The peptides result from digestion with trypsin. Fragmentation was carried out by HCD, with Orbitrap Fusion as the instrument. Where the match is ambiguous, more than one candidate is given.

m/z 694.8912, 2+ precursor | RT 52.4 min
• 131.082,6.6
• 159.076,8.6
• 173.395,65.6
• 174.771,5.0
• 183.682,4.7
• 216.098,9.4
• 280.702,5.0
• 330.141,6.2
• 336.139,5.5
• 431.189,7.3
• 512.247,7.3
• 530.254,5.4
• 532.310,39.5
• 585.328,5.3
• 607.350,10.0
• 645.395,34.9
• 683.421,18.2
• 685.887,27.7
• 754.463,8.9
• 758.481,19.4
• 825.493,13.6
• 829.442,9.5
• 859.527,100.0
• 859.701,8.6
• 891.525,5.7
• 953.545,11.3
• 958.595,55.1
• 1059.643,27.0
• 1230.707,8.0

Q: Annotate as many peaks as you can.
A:
* 131.082 = a2
* 159.076 = b2
* 216.098 = b3
* 330.141 = b4
* 431.189 = b5
* 512.247 = b6-18
* 530.254 = b6
* 532.310 = y5
* 607.350 = y12-17^2+
* 645.395 = y6
* 685.887 = p-18^2+
* 758.481 = y7
* 859.527 = y8
* 958.595 = y9
* 1059.643 = y10
* 1230.707 = y12

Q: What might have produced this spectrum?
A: SAGNTVTLIGNLTK
Confidence: 99%

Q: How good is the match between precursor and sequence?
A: The calculated m/z comes out at 694.8908, for an error of +0.5 ppm.

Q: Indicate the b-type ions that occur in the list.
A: b2, b3, b4, b5 and b6.